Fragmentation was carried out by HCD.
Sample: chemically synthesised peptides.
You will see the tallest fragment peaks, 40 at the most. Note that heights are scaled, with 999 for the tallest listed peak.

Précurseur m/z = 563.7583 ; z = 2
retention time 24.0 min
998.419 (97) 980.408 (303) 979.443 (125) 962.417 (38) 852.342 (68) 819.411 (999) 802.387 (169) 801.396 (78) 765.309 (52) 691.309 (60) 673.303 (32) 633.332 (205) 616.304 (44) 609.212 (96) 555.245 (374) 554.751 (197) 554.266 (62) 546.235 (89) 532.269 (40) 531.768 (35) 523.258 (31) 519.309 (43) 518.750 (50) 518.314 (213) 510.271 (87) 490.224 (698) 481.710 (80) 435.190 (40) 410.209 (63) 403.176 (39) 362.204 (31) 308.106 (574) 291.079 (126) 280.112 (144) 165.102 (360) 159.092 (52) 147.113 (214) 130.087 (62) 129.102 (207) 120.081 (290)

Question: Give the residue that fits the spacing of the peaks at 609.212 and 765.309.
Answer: The interval measures 156.097 and matches arginine (R), residue mass 156.101.

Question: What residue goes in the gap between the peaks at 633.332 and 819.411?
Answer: Gap of 186.079 observed, consistent with residue mass 186.079 for tryptophan (W).

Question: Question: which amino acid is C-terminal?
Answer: Lysine, K.

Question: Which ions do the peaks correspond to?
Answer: 147.11 = y1 +K, 362.20 = y3 +SQ, 633.33 = y5 +DR, 819.41 = y6 +W, 410.21 = y6 2+, 979.44 = y7 +C[+57.0215], 490.22 = y7 2+, 308.11 = b2 +FC[+57.0215], 609.21 = b4 +WD, 765.31 = b5 +R, 852.34 = b6 +S, 980.41 = b7 +Q, 129.10 = y1-H2O, 130.09 = y1-NH3, 616.30 = y5-NH3, 801.40 = y6-H2O, 802.39 = y6-NH3, 962.42 = y7-NH3, 280.11 = a2, 554.75 = p-H2O 2+, 555.25 = p-NH3 2+, 120.08 = imm F, 159.09 = imm W

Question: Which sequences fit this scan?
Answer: FC[+57.0215]WDRSQK
Confidence in the match: 99%

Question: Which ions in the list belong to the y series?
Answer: y1, y3, y5, y6 and y7.

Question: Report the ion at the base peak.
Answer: The signal at m/z 819.411 corresponds to y6, namely the last 6 residues (WDRSQK), charge 1+.